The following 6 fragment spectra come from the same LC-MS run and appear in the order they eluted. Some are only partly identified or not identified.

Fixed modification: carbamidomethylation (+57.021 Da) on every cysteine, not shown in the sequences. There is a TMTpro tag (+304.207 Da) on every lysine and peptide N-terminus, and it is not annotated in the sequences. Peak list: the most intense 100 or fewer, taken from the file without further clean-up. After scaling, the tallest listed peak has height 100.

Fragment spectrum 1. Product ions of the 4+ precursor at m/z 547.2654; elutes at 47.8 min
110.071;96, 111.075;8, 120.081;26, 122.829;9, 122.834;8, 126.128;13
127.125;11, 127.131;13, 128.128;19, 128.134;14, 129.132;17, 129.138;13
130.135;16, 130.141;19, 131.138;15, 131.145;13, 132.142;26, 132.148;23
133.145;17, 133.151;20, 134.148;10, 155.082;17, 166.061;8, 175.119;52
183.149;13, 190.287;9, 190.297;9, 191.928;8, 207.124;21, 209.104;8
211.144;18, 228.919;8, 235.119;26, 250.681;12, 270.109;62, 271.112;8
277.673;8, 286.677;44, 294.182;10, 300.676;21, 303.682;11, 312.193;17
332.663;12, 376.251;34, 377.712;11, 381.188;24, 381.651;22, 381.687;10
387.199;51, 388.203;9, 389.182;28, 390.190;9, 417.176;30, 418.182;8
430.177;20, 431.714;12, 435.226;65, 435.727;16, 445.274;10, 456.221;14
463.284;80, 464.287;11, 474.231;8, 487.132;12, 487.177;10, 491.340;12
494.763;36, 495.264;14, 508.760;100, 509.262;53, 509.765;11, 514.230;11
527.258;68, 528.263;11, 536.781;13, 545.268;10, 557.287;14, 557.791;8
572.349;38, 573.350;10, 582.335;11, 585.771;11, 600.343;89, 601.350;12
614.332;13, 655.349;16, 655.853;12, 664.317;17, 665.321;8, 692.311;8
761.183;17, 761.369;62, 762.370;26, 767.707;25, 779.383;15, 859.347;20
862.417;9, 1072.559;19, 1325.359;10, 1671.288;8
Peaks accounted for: y1 +R (175.119) | y3 +PD (387.199) | y6(2+) +HAS(ph) (381.651) | y7 +P (859.347) | y7(2+) (430.177) | y10(2+) +PLT (585.771) | b1 +A (376.251) | b2 +S (463.284) | b3 +H (600.343) | b3(2+) (300.676) | b5(2+) +PG (377.712) | b6(2+) +D (435.226) | b7(2+) +F (508.760) | b8(2+) +P (557.287) | y4-H3PO4 (456.221) | y5-H3PO4 (527.258) | y6-H3PO4 (664.317) | y6-H3PO4(2+) (332.663) | y7-H3PO4 (761.369) | y7-H3PO4(2+) (381.188) | y8-H3PO4 (862.417) | y8-H3PO4(2+) (431.714) | y10-H3PO4 (1072.559) | y10-H3PO4(2+) (536.781) | b2-H2O (445.274) | b3-H2O (582.335) | b10-H2O(2+) (655.349) | a3 (572.349) | internal PG (155.082) | internal PL-CO (183.149) | internal HP-CO (207.124) | internal HA (209.104) | internal PL (211.144) | internal HP (235.119) | internal PGD (270.109) | internal PLT-H2O (294.182) | internal PLT (312.193) | internal PGDF (417.176) | internal PGDFP (514.230) | immonium H (110.071) | immonium F (120.081) | reporter ion (126.128) | reporter ion (127.125) | reporter ion (127.131) | reporter ion (128.128) | reporter ion (128.134) | reporter ion (129.132) | reporter ion (129.138) | reporter ion (130.135) | reporter ion (130.141) | reporter ion (131.138) | reporter ion (131.145) | reporter ion (132.142) | reporter ion (132.148) | reporter ion (133.145) | reporter ion (133.151) | reporter ion (134.148) | immonium H isotope (111.075) | internal PGD isotope (271.112) | y7-H3PO4(2+) isotope (381.687) | y3 isotope (388.203) | internal PGDF isotope (418.182) | b6(2+) isotope (435.727) | b2 isotope (464.287) | b7(2+) isotope (509.262) | b7(2+) 2nd isotope (509.765) | y5-H3PO4 isotope (528.263) | b8(2+) isotope (557.791) | a3 isotope (573.350) | b3 isotope (601.350) | b10-H2O(2+) isotope (655.853) | y6-H3PO4 isotope (665.321) | y7-H3PO4 isotope (762.370)
Assignment: ASHPGDFPLTPHAS(ph)PDR
ID confidence: 99%
Calculated monoisotopic mass: 2185.0278 Da
Backbone bonds with an ion: 11 of 16
Protein match: Semaphorin-6B (Sema6b, O54951)
Protein positions: 783-799

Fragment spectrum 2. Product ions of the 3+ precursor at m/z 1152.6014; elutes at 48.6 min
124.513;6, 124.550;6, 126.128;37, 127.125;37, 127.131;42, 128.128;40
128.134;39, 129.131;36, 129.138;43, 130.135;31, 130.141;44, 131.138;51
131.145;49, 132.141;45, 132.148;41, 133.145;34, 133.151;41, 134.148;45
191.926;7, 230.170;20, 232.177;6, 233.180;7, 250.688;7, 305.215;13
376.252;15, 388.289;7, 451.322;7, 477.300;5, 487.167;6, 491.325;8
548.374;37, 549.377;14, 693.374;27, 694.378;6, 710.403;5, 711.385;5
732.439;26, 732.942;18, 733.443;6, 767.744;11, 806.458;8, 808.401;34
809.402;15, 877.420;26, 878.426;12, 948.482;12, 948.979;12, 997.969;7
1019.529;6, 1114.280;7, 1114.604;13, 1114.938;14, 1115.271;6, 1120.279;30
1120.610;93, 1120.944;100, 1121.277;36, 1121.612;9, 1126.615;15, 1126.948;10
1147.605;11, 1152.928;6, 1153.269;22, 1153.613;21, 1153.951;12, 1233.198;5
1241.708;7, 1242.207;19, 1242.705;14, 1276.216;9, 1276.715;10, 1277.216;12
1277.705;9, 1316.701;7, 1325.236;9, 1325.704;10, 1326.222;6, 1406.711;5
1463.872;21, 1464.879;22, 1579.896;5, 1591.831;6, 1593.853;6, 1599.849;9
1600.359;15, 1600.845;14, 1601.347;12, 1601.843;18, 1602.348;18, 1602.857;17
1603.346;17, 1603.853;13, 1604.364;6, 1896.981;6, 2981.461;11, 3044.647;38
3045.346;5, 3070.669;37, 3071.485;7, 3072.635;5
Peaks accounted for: y1 +K (451.322) | y2 +P (548.374) | y4 +EE (806.458) | y8 (1463.872) | y8(2+) (732.439) | y15(2+) (1241.708) | b1 +A (376.252) | b2 +T (477.300) | b4 +TD (693.374) | y15-NH3(2+) (1233.198) | y16-H3PO4(2+) (1276.216) | tag ion (305.215) | reporter ion (126.128) | reporter ion (127.125) | reporter ion (127.131) | reporter ion (128.128) | reporter ion (128.134) | reporter ion (129.131) | reporter ion (129.138) | reporter ion (130.135) | reporter ion (130.141) | reporter ion (131.138) | reporter ion (131.145) | reporter ion (132.141) | reporter ion (132.148) | reporter ion (133.145) | reporter ion (133.151) | reporter ion (134.148) | y2 isotope (549.377) | b4 isotope (694.378) | y8(2+) isotope (732.942) | y8(2+) 2nd isotope (733.443) | y15(2+) isotope (1242.207) | y15(2+) 2nd isotope (1242.705) | y16-H3PO4(2+) isotope (1276.715) | y16-H3PO4(2+) 2nd isotope (1277.216) | y8 isotope (1464.879)
Assignment: ATTDNS(ph)PSSKAEDGPAKEEPK
ID confidence: 75%
Also possible: ATTDNSPS(ph)SKAEDGPAKEEPK 15%; ATTDNSPSS(ph)KAEDGPAKEEPK 10%
Same sequence; the site is what is uncertain.
Protein match: Neuromodulin (Gap43, P06837)
Protein positions: 137-157

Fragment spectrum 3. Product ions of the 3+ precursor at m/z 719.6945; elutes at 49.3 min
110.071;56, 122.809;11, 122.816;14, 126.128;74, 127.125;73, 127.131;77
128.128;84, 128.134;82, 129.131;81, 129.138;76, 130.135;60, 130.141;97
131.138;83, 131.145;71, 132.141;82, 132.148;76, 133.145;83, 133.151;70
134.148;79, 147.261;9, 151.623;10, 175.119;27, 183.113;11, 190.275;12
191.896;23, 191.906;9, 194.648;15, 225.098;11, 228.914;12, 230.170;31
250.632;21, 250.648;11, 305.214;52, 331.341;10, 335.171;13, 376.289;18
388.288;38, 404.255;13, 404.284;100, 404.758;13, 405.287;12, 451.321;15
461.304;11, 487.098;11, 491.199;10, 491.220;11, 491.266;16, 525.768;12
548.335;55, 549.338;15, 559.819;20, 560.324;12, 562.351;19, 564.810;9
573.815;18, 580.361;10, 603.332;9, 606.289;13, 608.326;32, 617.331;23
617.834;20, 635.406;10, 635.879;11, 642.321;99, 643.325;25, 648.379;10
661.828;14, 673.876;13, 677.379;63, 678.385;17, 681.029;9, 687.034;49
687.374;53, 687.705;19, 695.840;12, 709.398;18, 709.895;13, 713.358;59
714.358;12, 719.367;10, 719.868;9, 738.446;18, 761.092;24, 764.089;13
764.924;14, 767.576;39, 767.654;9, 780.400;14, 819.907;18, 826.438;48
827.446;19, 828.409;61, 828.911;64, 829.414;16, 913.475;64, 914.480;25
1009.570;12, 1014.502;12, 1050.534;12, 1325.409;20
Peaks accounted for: y1 +R (175.119) | y6 (642.321) | y7 +A (713.358) | y8 +L (826.438) | y9 +S (913.475) | y10 +H (1050.534) | y10(2+) (525.768) | b1 +V (404.284) | y14-H3PO4(2+) (695.840) | y17-H3PO4(2+) (828.409) | b5-H3PO4 (738.446) | b8-H3PO4 (1009.570) | b9-H3PO4(2+) (573.815) | b10-H3PO4(2+) (617.331) | b11-H3PO4(2+) (673.876) | b12-H3PO4(2+) (709.398) | a1 (376.289) | prec-H3PO4(3+) (687.034) | internal SH (225.098) | immonium H (110.071) | tag ion (305.214) | reporter ion (126.128) | reporter ion (127.125) | reporter ion (127.131) | reporter ion (128.128) | reporter ion (128.134) | reporter ion (129.131) | reporter ion (129.138) | reporter ion (130.135) | reporter ion (130.141) | reporter ion (131.138) | reporter ion (131.145) | reporter ion (132.141) | reporter ion (132.148) | reporter ion (133.145) | reporter ion (133.151) | reporter ion (134.148) | b1 isotope (405.287) | b10-H3PO4(2+) isotope (617.834) | y6 isotope (643.325) | prec-H3PO4(3+) isotope (687.374) | prec-H3PO4(3+) 2nd isotope (687.705) | b12-H3PO4(2+) isotope (709.895) | y7 isotope (714.358) | y8 isotope (827.446) | y17-H3PO4(2+) isotope (828.911) | y17-H3PO4(2+) 2nd isotope (829.414) | y9 isotope (914.480)
Assignment: VPPAS(ph)PSSHSLAPPSGER
ID confidence: 95%
Calculated monoisotopic mass: 2156.0588 Da
Backbone bonds with an ion: 7 of 17
Protein match: MAP/microtubule affinity-regulating kinase 4 (Mark4, Q8CIP4)
Protein positions: 539-556

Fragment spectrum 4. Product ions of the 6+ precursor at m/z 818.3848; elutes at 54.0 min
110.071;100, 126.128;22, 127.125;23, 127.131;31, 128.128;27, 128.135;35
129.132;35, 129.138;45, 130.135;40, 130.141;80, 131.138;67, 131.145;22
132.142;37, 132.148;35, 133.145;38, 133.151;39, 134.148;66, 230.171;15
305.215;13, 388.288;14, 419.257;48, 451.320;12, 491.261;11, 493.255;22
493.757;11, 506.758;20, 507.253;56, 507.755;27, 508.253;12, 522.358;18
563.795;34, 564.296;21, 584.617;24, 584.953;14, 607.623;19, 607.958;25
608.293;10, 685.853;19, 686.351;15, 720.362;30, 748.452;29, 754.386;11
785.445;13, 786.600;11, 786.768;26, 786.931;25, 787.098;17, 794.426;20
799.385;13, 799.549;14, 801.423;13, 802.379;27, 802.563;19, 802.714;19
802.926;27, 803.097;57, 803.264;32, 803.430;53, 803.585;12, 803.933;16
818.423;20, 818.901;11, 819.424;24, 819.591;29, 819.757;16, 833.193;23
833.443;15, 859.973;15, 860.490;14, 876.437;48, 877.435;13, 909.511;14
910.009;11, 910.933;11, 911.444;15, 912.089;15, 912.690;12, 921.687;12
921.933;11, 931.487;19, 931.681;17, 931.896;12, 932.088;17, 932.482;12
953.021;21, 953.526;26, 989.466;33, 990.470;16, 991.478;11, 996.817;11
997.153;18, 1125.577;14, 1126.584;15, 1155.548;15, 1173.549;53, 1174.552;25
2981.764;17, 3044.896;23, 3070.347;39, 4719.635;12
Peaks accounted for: y7 (720.362) | y10 +PGD (989.466) | y12 +PS (1173.549) | y14(2+) +IK (859.973) | y15(2+) +V (909.511) | y16(2+) +S (953.021) | y26(3+) (996.817) | b1 +N (419.257) | b7(2+) (506.758) | y12-H2O (1155.548) | y13-H2O(2+) (794.426) | immonium H (110.071) | tag ion (305.215) | reporter ion (126.128) | reporter ion (127.125) | reporter ion (127.131) | reporter ion (128.128) | reporter ion (128.135) | reporter ion (129.132) | reporter ion (129.138) | reporter ion (130.135) | reporter ion (130.141) | reporter ion (131.138) | reporter ion (131.145) | reporter ion (132.142) | reporter ion (132.148) | reporter ion (133.145) | reporter ion (133.151) | reporter ion (134.148) | y15(2+) isotope (910.009) | y16(2+) isotope (953.526) | y10 isotope (990.470) | y10 2nd isotope (991.478) | y26(3+) isotope (997.153) | y12 isotope (1174.552)
Assignment: NPGSTNHIPFHEDS(ph)PCGSQNSSEHSVIKPSPGDSSGNLSR
ID confidence: 55%
Also possible: NPGSTNHIPFHEDSPCGSQNSS(ph)EHSVIKPSPGDSSGNLSR 10%; NPGSTNHIPFHEDSPCGS(ph)QNSSEHSVIKPSPGDSSGNLSR 10%; NPGSTNHIPFHEDSPCGSQNS(ph)SEHSVIKPSPGDSSGNLSR 10%
Same sequence; the site is what is uncertain.
Protein match: WD repeat-containing protein 47 (Wdr47, Q8CGF6)
Protein positions: 546-585

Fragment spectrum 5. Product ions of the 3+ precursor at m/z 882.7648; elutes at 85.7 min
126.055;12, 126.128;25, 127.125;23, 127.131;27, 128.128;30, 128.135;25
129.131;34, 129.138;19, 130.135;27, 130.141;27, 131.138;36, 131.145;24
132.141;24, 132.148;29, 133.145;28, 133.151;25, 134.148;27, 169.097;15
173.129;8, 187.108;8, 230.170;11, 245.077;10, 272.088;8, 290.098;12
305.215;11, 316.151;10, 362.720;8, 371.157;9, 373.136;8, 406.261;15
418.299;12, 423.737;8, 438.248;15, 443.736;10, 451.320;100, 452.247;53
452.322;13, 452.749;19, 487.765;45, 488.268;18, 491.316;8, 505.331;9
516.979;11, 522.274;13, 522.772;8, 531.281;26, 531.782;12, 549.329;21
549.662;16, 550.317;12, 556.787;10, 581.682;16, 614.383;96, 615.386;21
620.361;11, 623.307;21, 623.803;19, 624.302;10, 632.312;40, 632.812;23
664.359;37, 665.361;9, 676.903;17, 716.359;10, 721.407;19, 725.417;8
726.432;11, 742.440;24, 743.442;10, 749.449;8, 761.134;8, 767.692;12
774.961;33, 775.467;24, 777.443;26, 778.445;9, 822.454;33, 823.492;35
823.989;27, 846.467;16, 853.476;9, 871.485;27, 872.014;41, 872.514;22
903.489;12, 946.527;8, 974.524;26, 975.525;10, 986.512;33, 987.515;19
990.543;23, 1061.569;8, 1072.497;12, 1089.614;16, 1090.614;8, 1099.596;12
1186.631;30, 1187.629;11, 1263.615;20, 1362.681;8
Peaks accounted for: y1 +K (451.320) | y2 +Y (614.383) | y3 +Q (742.440) | y4 +E (871.485) | y5 +D (986.512) | y6 +L (1099.596) | y7 +S (1186.631) | b1 +T (406.261) | b3 +GS (550.317) | b4 +N (664.359) | b5 +I (777.443) | b8 +S(ph)GA (1072.497) | y3-NH3 (725.417) | y4-H2O (853.476) | b6-H3PO4 (846.467) | b7-H3PO4 (903.489) | b8-H3PO4 (974.524) | b11-H3PO4 (1263.615) | b12-H3PO4 (1362.681) | a5 (749.449) | internal SSD-H2O (272.088) | internal SSD (290.098) | internal SLD (316.151) | internal DEQ (373.136) | tag ion (305.215) | reporter ion (126.128) | reporter ion (127.125) | reporter ion (127.131) | reporter ion (128.128) | reporter ion (128.135) | reporter ion (129.131) | reporter ion (129.138) | reporter ion (130.135) | reporter ion (130.141) | reporter ion (131.138) | reporter ion (131.145) | reporter ion (132.141) | reporter ion (132.148) | reporter ion (133.145) | reporter ion (133.151) | reporter ion (134.148) | y1 isotope (452.322) | y2 isotope (615.386) | b4 isotope (665.361) | y3 isotope (743.442) | b5 isotope (778.445) | b8-H3PO4 isotope (975.525) | y5 isotope (987.515) | y7 isotope (1187.629)
Assignment: TGSNIS(ph)GASSDVSLDEQYK
ID confidence: 99%
Calculated monoisotopic mass: 2645.2719 Da
Backbone bonds with an ion: 12 of 18
Protein match: Oxysterol-binding protein 1 (Osbp, Q3B7Z2)
Protein positions: 375-393

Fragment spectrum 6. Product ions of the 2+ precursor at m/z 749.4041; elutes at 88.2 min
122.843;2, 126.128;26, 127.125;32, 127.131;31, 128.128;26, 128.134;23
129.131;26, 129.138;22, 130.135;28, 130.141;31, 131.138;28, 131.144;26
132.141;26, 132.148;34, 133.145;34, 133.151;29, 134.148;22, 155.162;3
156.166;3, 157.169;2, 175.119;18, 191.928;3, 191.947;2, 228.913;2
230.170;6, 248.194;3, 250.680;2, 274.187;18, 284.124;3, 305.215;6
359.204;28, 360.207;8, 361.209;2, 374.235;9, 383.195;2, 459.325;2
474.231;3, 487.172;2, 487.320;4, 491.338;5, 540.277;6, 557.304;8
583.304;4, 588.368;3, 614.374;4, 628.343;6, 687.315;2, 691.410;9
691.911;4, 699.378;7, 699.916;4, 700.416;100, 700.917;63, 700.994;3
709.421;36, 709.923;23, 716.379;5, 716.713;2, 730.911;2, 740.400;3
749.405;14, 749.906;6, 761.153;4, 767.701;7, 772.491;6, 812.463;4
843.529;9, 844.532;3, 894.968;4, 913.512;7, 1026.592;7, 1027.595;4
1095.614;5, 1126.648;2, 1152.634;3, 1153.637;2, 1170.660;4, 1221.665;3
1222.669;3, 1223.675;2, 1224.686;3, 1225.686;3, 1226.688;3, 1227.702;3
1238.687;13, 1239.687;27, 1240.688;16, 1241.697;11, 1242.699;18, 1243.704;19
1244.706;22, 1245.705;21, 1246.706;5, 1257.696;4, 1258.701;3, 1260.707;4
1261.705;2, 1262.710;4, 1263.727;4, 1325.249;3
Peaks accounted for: y1 +R (175.119) | y2 +V (274.187) | y5 +PGE (557.304) | y6 +A (628.343) | y7 +A (699.378) | y8 +L (812.463) | y9 +T (913.512) | y10 +L (1026.592) | y5-NH3 (540.277) | b2-H3PO4 (487.320) | b3-H3PO4 (588.368) | b5-H3PO4 (772.491) | b6-H3PO4 (843.529) | b9-H3PO4 (1126.648) | prec-H3PO4(2+) (700.416) | prec-H2O(2+) (740.400) | prec(2+) (749.405) | internal PGE (284.124) | internal PGEV (383.195) | tag ion (305.215) | reporter ion (126.128) | reporter ion (127.125) | reporter ion (127.131) | reporter ion (128.128) | reporter ion (128.134) | reporter ion (129.131) | reporter ion (129.138) | reporter ion (130.135) | reporter ion (130.141) | reporter ion (131.138) | reporter ion (131.144) | reporter ion (132.141) | reporter ion (132.148) | reporter ion (133.145) | reporter ion (133.151) | reporter ion (134.148) | prec-H3PO4(2+) isotope (700.917) | prec(2+) isotope (749.906) | b6-H3PO4 isotope (844.532) | y10 isotope (1027.595)
Assignment: S(ph)LTLAAPGEVR
ID confidence: 99%
Calculated monoisotopic mass: 1496.7924 Da
Backbone bonds with an ion: 8 of 10
Protein match: Potassium voltage-gated channel subfamily A member 6 (Kcna6, Q61923)
Protein positions: 6-16

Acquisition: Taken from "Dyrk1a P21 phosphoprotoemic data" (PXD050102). Sampled organism(s): Mus musculus. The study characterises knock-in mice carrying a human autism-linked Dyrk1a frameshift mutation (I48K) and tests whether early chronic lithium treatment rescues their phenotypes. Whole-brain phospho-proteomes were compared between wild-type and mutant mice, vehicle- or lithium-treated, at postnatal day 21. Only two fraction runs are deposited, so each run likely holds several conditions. Sample details: material: whole brain; time: postnatal day 21; extract: phosphopeptide immunoaffinity enrichment. Protease: trypsin. Acquisition details: instrument Orbitrap Fusion, fragmentation HCD.